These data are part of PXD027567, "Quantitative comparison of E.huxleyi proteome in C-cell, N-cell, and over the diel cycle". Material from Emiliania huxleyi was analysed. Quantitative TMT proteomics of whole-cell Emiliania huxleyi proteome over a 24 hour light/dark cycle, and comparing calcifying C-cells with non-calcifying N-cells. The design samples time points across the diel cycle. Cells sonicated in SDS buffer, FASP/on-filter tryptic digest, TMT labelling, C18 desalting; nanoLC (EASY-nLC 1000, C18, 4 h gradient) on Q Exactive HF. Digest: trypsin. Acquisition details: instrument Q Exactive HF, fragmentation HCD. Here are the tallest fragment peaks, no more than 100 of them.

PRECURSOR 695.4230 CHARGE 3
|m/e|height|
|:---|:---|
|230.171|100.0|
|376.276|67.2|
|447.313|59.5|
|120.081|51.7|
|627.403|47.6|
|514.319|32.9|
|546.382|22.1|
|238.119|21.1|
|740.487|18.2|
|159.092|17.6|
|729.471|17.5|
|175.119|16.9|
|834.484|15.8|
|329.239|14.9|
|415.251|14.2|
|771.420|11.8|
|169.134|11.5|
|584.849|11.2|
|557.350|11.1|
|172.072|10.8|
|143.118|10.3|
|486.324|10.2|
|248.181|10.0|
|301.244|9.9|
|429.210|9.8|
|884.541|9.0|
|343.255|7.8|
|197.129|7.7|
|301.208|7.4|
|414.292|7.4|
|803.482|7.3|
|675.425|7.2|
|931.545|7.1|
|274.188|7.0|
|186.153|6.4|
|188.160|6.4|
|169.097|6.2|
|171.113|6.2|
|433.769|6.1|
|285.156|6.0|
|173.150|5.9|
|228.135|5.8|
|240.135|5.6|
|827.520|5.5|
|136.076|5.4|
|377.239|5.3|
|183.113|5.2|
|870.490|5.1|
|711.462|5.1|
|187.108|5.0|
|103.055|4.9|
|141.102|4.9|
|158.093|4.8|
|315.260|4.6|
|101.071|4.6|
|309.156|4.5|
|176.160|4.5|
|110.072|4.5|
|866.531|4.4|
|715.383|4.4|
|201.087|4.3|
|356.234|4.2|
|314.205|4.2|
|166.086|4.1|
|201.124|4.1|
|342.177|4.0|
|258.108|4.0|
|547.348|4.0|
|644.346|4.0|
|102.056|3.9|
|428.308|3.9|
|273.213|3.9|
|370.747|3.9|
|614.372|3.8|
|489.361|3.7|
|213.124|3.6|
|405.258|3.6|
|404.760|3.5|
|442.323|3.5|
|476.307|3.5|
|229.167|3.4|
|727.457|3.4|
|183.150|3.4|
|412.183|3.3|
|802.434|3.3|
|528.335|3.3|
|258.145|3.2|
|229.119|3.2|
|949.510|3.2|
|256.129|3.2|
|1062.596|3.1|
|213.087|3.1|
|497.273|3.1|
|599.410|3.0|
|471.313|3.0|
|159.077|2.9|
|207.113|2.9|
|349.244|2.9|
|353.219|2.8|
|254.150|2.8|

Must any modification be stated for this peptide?
Yes (a TMT 6/10/11-plex tag on the N-terminus and a TMT 6/10/11-plex tag on K17).

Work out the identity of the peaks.
376.276 [y1+ +K[TMT6plex]]; 447.313 [y2+ +A]; 546.382 [y3+ +V]; 675.425 [y4+ +E]; 803.482 [y6+ +GA]; 301.208 [b1+ +[TMT6plex]-A]; 415.251 [b2+ +N]; 514.319 [b3+ +V]; 627.403 [b4+ +L]; 740.487 [b5+ +I]; 827.520 [b6+ +S]; 884.541 [b7+ +G]; 866.531 [b7-H2O+]; 273.213 [a1+]; 486.324 [a3+]; 599.410 [a4+]; 228.135 [internal GLG]; 240.135 [internal ISG-H2O]; 258.108 [internal GAE]; 258.145 [internal ISG]; 285.156 [internal GLN]; 314.205 [internal LIS]; 342.177 [internal GLNG]; 102.056 [imm(E)]; 230.171 [cleaved tag]

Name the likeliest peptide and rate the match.
[TMT6plex]-ANVLISGLNGLGAEVAK[TMT6plex]
Est. probability: 0.99
Not ruled out: none close
Likely co-fragmented peptide: [TMT6plex]-VLDGLFGVVSR (2+), giving 175.119 [y1+]; 442.323 [b2+]; 557.350 [b3+]; 614.372 [b4+]; 727.457 [b5+]; 834.484 [y8+]; 931.545 [b7+]; 949.510 [y9+]; 1062.596 [y10+]